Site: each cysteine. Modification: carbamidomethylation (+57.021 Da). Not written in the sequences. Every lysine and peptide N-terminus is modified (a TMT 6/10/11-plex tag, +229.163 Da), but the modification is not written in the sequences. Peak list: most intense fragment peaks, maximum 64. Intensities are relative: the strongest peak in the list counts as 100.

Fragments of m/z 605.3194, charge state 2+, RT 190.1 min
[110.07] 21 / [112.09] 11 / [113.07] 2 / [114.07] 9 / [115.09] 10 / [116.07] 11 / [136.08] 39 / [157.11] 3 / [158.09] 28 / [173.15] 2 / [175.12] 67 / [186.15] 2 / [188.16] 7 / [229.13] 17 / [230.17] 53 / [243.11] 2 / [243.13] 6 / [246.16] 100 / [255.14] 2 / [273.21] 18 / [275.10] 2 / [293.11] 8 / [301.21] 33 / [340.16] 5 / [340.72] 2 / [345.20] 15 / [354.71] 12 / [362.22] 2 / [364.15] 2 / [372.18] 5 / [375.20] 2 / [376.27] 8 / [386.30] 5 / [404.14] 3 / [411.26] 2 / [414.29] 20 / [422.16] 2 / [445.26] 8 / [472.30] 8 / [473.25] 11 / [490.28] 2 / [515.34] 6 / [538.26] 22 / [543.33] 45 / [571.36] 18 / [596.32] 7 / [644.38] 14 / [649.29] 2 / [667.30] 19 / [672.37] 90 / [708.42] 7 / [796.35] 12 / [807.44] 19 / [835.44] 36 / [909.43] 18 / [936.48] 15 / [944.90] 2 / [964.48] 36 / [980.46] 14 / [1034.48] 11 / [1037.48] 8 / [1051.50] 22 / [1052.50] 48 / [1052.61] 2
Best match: ALEQ(deam)YEAR
ID confidence: 99%
PTMs: deamidation on Q4
Molecular formula: C50[13C]4H85N12[15N]O18
Theoretical neutral mass: 1208.6240 Da
Precursor error: +0.2 ppm
Protein: Cilia- and flagella-associated protein 45 (CFAP45, A8I9E8)
Protein positions: 195-202
Species: Chlamydomonas reinhardtii
Neutral mass: 1208.624 Da
Explained peaks:
ion	m/z
imm(R-NH3)	112.09
imm(Y)	136.08
y1-H2O	157.11
y1-NH3	158.09
y1	175.12
y2-NH3	229.13
tag ion	230.17
LE internal	243.13
y2	246.16
a1	273.21
Q(deam)Y internal	293.11
b1	301.21
YEA internal	364.15
LEQ(deam) internal	372.18
y3	375.20
a2	386.30
EQ(deam)Y-H2O internal	404.14
b2	414.29
EQ(deam)Y internal	422.16
a3	515.34
y4	538.26
b3	543.33
precursor-H2O²⁺	596.32
a4	644.38
y5-H2O	649.29
y5	667.30
b4	672.37
y6	796.35
a5	807.44
b5	835.44
y7	909.43
a6	936.48
b6	964.48

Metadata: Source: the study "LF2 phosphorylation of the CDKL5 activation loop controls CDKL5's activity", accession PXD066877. The sample material stems from Chlamydomonas reinhardtii. The study asks how the kinase CDKL5 (LF5) is activated by LF2 and how its loss changes cilia in Chlamydomonas. Purified flagella from wild type and lf5 mutant cells, along with CDKL5 mutant and rescued strains, were compared by TMT-labelled proteomics and phosphoproteomics. Each run holds a TMT mix of several strains. The sample: method: TMT 6-plex, Q Exactive Plus. Cleavage enzyme: trypsin. Method used for fragmentation: HCD.